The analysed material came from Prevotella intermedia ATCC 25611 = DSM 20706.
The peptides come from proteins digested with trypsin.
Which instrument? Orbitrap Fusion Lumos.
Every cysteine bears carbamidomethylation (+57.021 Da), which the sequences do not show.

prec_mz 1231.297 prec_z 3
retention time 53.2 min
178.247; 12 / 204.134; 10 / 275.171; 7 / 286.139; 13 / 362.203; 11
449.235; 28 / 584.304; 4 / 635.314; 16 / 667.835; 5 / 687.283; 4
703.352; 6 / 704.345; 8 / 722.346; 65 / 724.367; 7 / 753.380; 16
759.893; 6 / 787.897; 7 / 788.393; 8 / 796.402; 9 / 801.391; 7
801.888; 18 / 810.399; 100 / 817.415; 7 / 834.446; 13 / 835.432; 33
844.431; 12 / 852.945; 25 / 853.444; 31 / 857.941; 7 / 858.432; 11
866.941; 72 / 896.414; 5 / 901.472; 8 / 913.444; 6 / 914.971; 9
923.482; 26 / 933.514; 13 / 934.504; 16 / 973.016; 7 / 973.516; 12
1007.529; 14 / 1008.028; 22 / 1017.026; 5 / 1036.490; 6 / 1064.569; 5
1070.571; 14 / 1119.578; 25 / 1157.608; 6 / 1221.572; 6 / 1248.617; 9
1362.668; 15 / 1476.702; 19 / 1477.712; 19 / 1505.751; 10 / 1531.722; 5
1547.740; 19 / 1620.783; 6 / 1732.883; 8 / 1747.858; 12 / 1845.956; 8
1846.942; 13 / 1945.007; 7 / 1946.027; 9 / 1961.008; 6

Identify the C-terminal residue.
Lysine (K).

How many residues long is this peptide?
Length: 35 residues.

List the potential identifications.
VDALGQLHVHSSFNNIIVSLANNEGQVISWSSAGK
Confidence: 99%
Competing matches: none

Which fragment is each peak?
* 204.134 = y2
* 275.171 = y3
* 362.203 = y4
* 449.235 = y5
* 635.314 = y6
* 722.346 = y7
* 835.432 = y8
* 934.504 = y9
* 1119.578 = y11
* 1248.617 = y12
* 1362.668 = y13
* 1476.702 = y14
* 1547.740 = y15
* 1747.858 = y17
* 1846.942 = y18
* 286.139 = b3
* 584.304 = b6
* 834.446 = b8
* 933.514 = b9
* 1070.571 = b10
* 1157.608 = b11
* 1505.751 = b14
* 753.380 = b14++
* 810.399 = b15++
* 1732.883 = b16
* 866.941 = b16++
* 1845.956 = b17
* 923.482 = b17++
* 973.016 = b18++
* 817.415 = b8-NH3
* 801.391 = b15-H2O++
* 801.888 = b15-NH3++
* 857.941 = b16-H2O++
* 858.432 = b16-NH3++
* 914.971 = b17-NH3++
* 1007.529 = b19-H2O++
* 1008.028 = b19-NH3++
* 1064.569 = b20-NH3++
* 973.516 = b18++ M+1
* 1477.712 = y14 M+1

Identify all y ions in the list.
y2, y3, y4, y5, y6, y7, y8, y9, y11, y12, y13, y14, y15, y17 and y18.

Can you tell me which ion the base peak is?
The ion at m/z 810.399 is b15++, corresponding to the first 15 residues (VDALGQLHVHSSFNN), charge 2+.

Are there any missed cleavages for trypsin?
Zero.

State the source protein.
Small ribosomal subunit protein uS11 (rpsK, A0A0H5B610), residues 15 to 49.